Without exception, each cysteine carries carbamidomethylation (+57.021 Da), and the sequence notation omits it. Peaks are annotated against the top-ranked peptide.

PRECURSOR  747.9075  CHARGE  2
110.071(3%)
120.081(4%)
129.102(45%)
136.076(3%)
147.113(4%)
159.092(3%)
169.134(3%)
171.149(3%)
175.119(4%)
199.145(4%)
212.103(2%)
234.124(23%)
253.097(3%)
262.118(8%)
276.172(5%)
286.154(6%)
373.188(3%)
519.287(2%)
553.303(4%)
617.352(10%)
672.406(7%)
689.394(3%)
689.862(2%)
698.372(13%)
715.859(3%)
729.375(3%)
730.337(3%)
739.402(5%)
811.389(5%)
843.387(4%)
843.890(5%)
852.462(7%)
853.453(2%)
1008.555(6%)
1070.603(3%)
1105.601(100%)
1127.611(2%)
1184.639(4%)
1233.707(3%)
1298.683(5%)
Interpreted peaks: 175.12 = y1 +R | 672.41 = y6 | 1070.60 = y12 | 1127.61 = y13 +G | 1184.64 = y14 +G | 1298.68 = y15 +N | 698.37 = y16++ +P | 689.86 = y16-NH3++ | 169.13 = a2
Ranked matches:
- VPNGGGGGGGLPISTVR (0.90)
Theoretical neutral mass: 1493.7950 Da
Error: +3.6 ppm
Backbone bonds with an ion: 7 of 16
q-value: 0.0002
Source protein: Cyclin-dependent kinase 4 (CDK4, P11802)
Organism: Homo sapiens
Neutral mass: 1493.800 Da
Order not fixed by the main ion series: G6-L11, P12-V16

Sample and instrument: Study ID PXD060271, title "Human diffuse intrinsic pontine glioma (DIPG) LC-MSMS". This sample is of Homo sapiens origin. The proteins had been digested by trypsin. Data were collected with HCD fragmentation on Q Exactive HF.